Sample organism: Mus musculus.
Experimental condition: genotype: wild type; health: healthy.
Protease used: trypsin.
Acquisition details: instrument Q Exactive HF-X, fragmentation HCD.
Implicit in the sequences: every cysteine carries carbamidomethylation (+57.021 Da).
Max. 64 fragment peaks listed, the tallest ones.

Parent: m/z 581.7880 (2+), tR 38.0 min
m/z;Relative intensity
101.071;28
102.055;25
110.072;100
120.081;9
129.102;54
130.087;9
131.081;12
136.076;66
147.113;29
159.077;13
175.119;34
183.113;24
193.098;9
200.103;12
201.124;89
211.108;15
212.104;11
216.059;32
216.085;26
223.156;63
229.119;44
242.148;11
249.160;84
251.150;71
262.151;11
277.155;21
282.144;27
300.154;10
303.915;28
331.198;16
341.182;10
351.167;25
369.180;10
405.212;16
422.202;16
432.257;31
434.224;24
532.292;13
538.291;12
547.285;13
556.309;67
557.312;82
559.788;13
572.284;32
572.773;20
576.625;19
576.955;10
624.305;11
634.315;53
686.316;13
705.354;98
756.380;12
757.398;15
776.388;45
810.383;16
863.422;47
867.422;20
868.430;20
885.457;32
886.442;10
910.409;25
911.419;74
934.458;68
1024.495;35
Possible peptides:
1) EVASAASDGLSR | almost certain
Molecular formula: C46H79N15O20; Backbone bonds with an ion: 9 of 11; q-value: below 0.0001; Species: Mus musculus; Precursor neutral mass: 1161.561 Da; Residues whose order the peaks leave open: E1-V2, G9-L10
Fragment assignments: 102.055 a1, 175.119 y1, 201.124 a2, 211.108 b2-H2O, 229.119 b2, 262.151 y2, 282.144 b3-H2O, 300.154 b3, 369.180 b4-H2O, 432.257 y4, 547.285 y5, 634.315 y6, 705.354 y7, 776.388 y8, 863.422 y9, 934.458 y10